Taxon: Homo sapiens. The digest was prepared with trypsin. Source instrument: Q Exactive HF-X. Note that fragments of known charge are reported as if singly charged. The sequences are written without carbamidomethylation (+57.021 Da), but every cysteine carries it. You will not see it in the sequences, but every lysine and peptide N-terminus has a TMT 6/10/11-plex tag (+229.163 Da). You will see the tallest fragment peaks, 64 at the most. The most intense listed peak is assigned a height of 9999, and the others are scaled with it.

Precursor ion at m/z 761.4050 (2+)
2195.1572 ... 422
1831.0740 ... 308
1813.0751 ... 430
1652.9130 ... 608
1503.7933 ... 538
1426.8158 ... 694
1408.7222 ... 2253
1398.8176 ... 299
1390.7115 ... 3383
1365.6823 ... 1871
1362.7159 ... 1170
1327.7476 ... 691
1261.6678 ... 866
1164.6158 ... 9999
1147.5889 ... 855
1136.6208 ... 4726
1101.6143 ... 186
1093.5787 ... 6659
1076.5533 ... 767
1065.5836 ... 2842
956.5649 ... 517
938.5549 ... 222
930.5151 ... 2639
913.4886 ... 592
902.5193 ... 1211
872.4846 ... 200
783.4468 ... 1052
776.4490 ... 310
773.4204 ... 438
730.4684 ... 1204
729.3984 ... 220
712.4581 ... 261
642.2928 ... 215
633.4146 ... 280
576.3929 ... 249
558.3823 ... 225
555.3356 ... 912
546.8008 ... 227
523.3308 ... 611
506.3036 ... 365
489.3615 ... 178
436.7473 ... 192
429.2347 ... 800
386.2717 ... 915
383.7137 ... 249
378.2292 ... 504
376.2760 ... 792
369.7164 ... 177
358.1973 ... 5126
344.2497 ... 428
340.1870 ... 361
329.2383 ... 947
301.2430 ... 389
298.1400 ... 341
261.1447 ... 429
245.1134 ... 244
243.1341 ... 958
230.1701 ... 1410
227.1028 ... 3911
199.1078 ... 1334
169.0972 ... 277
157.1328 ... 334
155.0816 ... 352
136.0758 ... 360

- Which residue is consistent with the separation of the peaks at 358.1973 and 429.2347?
  Subtraction gives 71.0374, which matches the residue mass of alanine (A) (71.0371).

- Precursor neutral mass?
  A neutral mass of 1520.795 Da follows from (m/z − 1.00728) × 2.

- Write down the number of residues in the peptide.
  10 residues long.

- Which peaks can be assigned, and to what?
  261.1447 y2; 358.1973 y3; 429.2347 y4; 386.2717 b1; 523.3308 b2; 783.4468 b4; 930.5151 b5; 1093.5787 b6; 1164.6158 b7; 1261.6678 b8; 1390.7115 b9; 243.1341 y2-H2O; 340.1870 y3-H2O; 506.3036 b2-NH3; 913.4886 b5-NH3; 1076.5533 b6-NH3; 1147.5889 b7-NH3; 902.5193 a5; 1065.5836 a6; 1136.6208 a7; 1362.7159 a9; 169.0972 internal AP; 199.1078 internal PE-CO; 227.1028 internal PE; 298.1400 internal APE; 642.2928 internal PYFYA; 136.0758 imm(Y); 230.1701 intact tag

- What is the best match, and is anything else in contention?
  * RHPYFYAPEL	very high

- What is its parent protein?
  Albumin (ALB, P02768), residues 169 to 178; the same sequence is also encoded elsewhere (other genes: 1).

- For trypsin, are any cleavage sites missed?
  The number of missed sites is 1: after R1.

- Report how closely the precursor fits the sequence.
  From the calculated m/z, 761.4062, an error of -1.6 ppm follows.